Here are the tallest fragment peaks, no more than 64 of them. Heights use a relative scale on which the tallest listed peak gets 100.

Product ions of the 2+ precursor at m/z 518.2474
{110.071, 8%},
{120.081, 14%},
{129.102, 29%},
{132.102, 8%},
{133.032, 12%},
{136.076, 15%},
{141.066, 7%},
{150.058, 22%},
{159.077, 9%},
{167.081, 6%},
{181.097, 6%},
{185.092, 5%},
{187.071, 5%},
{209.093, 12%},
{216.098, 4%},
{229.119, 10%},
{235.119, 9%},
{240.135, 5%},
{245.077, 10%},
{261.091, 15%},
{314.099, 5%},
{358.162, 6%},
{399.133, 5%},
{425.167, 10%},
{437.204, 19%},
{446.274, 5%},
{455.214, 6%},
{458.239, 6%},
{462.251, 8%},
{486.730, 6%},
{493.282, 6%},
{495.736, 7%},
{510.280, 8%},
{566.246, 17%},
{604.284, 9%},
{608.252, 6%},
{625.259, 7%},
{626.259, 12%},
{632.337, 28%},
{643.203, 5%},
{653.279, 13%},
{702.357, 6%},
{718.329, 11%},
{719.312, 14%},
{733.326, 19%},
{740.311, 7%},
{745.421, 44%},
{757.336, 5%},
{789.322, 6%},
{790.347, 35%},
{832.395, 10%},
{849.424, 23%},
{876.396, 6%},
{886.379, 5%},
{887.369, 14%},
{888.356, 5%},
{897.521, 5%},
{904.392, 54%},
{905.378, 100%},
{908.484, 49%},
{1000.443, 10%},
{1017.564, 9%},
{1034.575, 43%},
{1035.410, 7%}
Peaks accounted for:
ion	m/z
y1 +L	132.102
y6	702.357
y7 +F	849.424
b2 +GE	187.071
b5 +FRN	604.284
b6 +E	733.326
b7 +G	790.347
b8 +N	904.392
y2-NH3	229.119
y7-NH3	832.395
b6-H2O 2+	358.162
b8-H2O	886.379
b8-NH3	887.369
a2	159.077
a8	876.396
imm. F	120.081
Suggested sequence: GEFRNEGNL, probability 99%
Modifications: none
Molecular formula: C43H66N14O16
Precursor mass error: +2.1 ppm
Explained intensity: 26%
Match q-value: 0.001
Source protein: Toll-like receptor 4 (TLR4, O00206)
Protein positions: 261-269

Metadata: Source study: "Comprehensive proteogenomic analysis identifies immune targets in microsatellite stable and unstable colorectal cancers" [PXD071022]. Sample species: Homo sapiens. Sample conditions: material: primary tumor tissue (large intestine); clinical group: colorectal adenocarcinoma; extract: HLA class I peptides (W6/32 immunoprecipitation). Enzyme field: none; sample not digested. For these measurements the instrument was Orbitrap Ascend.